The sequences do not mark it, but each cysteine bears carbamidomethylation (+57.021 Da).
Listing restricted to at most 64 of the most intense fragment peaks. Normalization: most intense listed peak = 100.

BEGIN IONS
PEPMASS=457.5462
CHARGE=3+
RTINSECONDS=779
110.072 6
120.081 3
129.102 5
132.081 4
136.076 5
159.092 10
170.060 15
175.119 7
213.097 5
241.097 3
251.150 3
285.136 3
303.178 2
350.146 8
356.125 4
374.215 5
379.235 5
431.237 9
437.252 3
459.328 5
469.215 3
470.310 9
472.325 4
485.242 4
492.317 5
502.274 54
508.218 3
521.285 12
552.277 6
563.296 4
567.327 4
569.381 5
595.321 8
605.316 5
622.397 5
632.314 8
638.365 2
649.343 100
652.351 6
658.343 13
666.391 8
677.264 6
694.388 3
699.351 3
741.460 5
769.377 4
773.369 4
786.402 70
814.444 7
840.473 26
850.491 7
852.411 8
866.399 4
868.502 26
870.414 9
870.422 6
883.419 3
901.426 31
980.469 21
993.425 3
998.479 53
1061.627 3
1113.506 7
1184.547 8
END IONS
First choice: WADPDHFAQRQ
Est. probability: 99%
Modifications: none
Molecular formula: C61H83N19O18
Calculated mass: 1369.6163 Da
Matched intensity: 58%
Bonds covered: 9 of 10
Source protein: Exostosin-1 (EXT1, Q16394)
Position in protein: 692-702
Species: Homo sapiens
Observed mass: 1369.617 Da
Assigned peaks: 110.07 Imm-H, 120.08 Imm-F, 159.09 Imm-W, 285.14 internal HF, 303.18 y2, 350.15 internal PDH, 431.24 y3, 485.24 y4-NH3, 502.27 y4, 632.31 y5-NH3, 649.34 y5, 769.38 y6-NH3, 786.40 y6, 883.42 y7-H2O, 901.43 y7, 980.47 y8-H2O, 998.48 y8, 1113.51 y9, 1184.55 y10

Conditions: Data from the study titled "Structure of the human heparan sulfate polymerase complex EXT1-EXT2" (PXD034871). Organism of origin: Homo sapiens. Quality control of a purified recombinant human EXT1-EXT2 heparan sulfate polymerase complex, secreted from FreeStyle 293-F cells, before cryo-EM structure determination. A single proteomic run of the purified protein was made to confirm its composition. The sample was digested using trypsin. What were the spectra measured on? Q Exactive.